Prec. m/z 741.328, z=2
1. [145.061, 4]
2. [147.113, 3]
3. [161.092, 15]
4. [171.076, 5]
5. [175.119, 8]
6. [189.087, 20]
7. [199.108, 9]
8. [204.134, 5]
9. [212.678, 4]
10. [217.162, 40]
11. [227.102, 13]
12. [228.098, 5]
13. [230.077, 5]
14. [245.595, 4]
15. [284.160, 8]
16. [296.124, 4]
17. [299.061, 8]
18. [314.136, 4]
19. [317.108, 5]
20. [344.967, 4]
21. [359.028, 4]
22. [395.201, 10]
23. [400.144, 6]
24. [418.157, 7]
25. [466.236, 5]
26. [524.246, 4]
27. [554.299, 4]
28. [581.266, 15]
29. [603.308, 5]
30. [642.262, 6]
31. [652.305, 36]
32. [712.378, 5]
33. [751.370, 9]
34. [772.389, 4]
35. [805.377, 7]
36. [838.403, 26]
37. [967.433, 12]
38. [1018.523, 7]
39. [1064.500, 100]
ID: TSGGDPESVAGEYGR
Assignment confidence: secure, 99%
Calculated monoisotopic mass: 1480.6430 Da
Share of listed intensity explained: 70%
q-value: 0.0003
Source protein: Eukaryotic translation initiation factor 3 subunit L (EIF3L, Q9Y262)
Protein positions: 248-262
Species: Homo sapiens
Precursor neutral mass: 1480.641 Da
Termini: one end was not made by the enzyme
Fragment matches: 145.061 -> int. SG, 161.092 -> a2, 171.076 -> b2-18, 175.119 -> y1, 189.087 -> b2, 199.108 -> int. PE-28, 227.102 -> int. PE, 228.098 -> b3-18, 230.077 -> int. GGD, 296.124 -> int. PES-18, 314.136 -> int. PES, 317.108 -> int. SGGD, 395.201 -> y3, 400.144 -> b5-18, 418.157 -> b5, 524.246 -> y4, 581.266 -> y5, 652.305 -> y6, 751.370 -> y7, 838.403 -> y8, 1064.500 -> y10

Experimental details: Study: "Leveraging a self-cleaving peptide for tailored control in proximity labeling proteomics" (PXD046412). The biological source of the sample is Homo sapiens. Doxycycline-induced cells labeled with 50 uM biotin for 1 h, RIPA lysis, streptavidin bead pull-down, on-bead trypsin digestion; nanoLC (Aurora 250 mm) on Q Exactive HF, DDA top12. Recorded for this sample: material: cells; extract: streptavidin pull-down of biotinylated proteins. Peptides were generated by digestion with trypsin. Instrument | Q Exactive HF. Peaks come from MaxQuant's processed lists, in which most multiply charged fragments are given as 1+.